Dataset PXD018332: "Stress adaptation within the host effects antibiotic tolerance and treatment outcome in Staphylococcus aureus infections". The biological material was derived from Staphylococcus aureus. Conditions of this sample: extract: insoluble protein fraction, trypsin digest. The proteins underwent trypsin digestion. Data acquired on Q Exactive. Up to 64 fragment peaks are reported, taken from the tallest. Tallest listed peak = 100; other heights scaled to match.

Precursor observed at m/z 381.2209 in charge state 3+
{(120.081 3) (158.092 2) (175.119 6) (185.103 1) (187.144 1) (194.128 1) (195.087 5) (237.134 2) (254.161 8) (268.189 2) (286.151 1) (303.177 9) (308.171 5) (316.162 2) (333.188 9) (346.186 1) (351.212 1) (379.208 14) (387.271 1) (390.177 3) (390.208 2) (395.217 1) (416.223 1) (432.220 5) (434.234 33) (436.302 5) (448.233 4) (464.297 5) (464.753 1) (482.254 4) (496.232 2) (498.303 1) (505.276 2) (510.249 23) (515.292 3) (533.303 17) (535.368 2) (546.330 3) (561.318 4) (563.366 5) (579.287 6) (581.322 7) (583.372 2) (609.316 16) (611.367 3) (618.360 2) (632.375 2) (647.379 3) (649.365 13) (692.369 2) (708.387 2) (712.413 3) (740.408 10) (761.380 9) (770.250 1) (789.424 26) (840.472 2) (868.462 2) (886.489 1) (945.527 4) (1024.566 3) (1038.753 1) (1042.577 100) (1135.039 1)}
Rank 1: VPRPIFEQR - confident, 99%
PTMs: none | Monoisotopic mass: 1140.6404 Da | Precursor mass error: +0.4 ppm | Bonds covered: 8 of 8 | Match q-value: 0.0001 | Source protein: Trigger factor (tig, P66934) | Organism: Staphylococcus aureus | Precursor neutral mass: 1140.641 Da | Order taken from the database: none
Peak identities: 120.081 is Imm-F, 158.092 is y1-17, 175.119 is y1, 254.161 is int(PR), 286.151 is y2-17, 303.177 is y2, 351.212 is int(PRP), 395.217 is y6^2, 432.220 is y3, 464.297 is int(PRPI), 464.753 is y7-17^2, 535.368 is a5, 563.366 is b5, 579.287 is y4, 611.367 is int(PRPIF), 692.369 is y5, 740.408 is int(PRPIFE), 789.424 is y6, 945.527 is y7, 1024.566 is y8-18, 1042.577 is y8